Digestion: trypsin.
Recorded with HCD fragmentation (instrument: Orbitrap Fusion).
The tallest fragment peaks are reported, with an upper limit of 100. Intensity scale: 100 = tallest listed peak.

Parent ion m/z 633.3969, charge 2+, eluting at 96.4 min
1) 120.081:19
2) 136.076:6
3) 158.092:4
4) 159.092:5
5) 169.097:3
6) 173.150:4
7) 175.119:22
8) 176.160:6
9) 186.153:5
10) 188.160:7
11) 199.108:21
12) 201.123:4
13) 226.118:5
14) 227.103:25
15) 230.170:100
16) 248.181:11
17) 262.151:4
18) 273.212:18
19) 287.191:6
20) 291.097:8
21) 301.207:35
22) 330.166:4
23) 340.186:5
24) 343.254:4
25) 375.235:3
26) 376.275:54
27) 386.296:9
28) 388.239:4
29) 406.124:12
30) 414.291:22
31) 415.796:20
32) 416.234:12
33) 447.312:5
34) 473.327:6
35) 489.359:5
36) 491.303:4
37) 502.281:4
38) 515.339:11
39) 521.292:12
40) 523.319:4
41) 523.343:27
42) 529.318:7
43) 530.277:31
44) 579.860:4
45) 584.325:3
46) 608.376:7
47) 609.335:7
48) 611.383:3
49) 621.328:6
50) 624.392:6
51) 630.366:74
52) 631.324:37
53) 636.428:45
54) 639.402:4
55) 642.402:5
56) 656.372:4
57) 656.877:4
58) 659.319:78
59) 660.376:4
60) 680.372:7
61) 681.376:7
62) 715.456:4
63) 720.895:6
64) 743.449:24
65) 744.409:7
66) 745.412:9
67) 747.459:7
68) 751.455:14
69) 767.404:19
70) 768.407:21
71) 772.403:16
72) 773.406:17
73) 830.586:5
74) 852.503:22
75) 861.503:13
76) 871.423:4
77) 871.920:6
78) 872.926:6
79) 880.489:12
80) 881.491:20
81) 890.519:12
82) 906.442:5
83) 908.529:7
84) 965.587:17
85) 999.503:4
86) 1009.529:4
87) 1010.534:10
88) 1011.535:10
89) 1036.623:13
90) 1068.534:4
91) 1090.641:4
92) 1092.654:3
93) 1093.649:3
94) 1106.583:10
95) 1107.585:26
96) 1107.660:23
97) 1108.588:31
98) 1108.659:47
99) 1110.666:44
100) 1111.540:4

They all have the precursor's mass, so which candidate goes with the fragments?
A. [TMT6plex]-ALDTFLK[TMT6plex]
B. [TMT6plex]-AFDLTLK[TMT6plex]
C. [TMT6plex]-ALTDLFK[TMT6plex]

Chosen: C ([TMT6plex]-ALTDLFK[TMT6plex]). Matches (b and y ions) = 10 for A, 5 for B and 12 for C.

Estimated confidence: 99%
Annotated peaks:
immonium F 120.081
intact tag 230.170
a(1) 273.212
b(1) 301.207
internal-LTD 330.166
y(1) 376.275
a(2) 386.296
b(2) 414.291
b(3) 515.339
y(2) 523.343
p-H2O^2+ 624.392
b(4) 630.366
y(3) 636.428
a(5) 715.456
b(5) 743.449
y(4) 751.455
y(5) 852.503
b(6) 890.519
y(6) 965.587